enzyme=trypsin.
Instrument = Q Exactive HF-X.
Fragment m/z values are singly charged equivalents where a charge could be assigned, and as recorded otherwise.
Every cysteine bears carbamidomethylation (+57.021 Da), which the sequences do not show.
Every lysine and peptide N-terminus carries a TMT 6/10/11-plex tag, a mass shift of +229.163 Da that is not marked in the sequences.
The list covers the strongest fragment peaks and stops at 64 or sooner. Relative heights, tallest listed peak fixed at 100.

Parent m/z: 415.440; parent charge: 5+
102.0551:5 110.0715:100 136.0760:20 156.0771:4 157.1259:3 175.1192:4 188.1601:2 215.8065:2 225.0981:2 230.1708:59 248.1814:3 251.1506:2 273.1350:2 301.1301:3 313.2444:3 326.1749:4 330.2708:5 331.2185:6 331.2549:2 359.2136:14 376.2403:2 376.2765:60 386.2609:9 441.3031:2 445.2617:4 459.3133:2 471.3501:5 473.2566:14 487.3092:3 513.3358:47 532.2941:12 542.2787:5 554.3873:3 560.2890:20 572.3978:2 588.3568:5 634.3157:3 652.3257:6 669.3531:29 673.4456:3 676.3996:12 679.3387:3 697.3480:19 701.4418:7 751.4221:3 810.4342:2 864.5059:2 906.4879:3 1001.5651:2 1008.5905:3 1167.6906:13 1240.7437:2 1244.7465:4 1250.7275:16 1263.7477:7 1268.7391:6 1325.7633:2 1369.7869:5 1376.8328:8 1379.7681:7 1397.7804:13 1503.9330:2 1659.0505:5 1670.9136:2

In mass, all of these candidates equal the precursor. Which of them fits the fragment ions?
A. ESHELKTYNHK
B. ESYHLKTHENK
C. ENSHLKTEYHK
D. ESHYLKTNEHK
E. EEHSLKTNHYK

C, namely ENSHLKTEYHK. Ion matches (b and y): 3 for A, 2 for B, 14 for C, 3 for D and 4 for E.

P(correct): 99%
Explained peaks:
Imm-E: 102.0551
Imm-H: 110.0715
Imm-Y: 136.0760
int. SH: 225.0981
intact tag: 230.1708
int. HL: 251.1506
int. YH-CO: 273.1350
int. YH: 301.1301
a1: 331.2185
b1: 359.2136
y1: 376.2765
int. KT-H2O: 441.3031
a2: 445.2617
int. KT: 459.3133
int. LK: 471.3501
b2: 473.2566
y2: 513.3358
a3: 532.2941
b3-H2O: 542.2787
int. LKT-H2O: 554.3873
b3: 560.2890
int. LKT: 572.3978
int. KTE: 588.3568
a4: 669.3531
y3: 676.3996
b4-H2O: 679.3387
b4: 697.3480
int. LKTE: 701.4418
int. KTEY: 751.4221
b5: 810.4342
y5: 906.4879
b6: 1167.6906
a7: 1240.7437
b7-H2O: 1250.7275
y6: 1263.7477
b7: 1268.7391
a8: 1369.7869
y7: 1376.8328
b8-H2O: 1379.7681
b8: 1397.7804